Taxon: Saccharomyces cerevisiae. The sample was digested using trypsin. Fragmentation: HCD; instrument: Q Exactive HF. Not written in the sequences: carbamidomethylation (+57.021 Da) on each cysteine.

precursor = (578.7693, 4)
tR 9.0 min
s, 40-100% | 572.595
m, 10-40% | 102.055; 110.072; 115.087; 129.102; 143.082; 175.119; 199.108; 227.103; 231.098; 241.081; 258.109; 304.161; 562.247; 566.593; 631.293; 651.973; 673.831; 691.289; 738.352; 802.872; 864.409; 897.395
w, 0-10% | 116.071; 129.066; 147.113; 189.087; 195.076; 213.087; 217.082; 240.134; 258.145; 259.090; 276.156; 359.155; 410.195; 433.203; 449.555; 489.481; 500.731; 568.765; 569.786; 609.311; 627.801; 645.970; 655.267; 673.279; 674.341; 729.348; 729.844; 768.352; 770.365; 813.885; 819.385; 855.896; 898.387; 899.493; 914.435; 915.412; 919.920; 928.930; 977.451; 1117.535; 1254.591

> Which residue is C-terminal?
That is lysine (K).

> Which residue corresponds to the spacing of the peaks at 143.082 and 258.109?
A difference of 115.027 is observed; it matches aspartate (D), residue mass 115.027.

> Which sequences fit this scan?
AADTPETSDAVHTEQKPEEEK
Probability: 0.99

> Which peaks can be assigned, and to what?
102.055: immonium E | 110.072: immonium H | 115.087: a2+ | 129.102: y1-H2O+ | 143.082: b2+ | 147.113: y1+ | 258.109: b3+ | 258.145: y2-H2O+ | 276.156: y2+ | 359.155: b4+ | 627.801: y10++ | 631.293: y5+ | 651.973: y17+++ | 770.365: y13++ | 813.885: y14++ | 855.896: y15-NH3++ | 864.409: y15++ | 919.920: y16-H2O++ | 928.930: y16++ | 977.451: y17++ | 1117.535: y9+ | 1254.591: y10+
Likely interfering peptide: EEEERLEKEEEER (3+), giving 175.119: y1+ | 304.161: y2+ | 433.203: y3+ | 562.247: y4+ | 673.279: b5+ | 691.289: y5+ | 819.385: y6+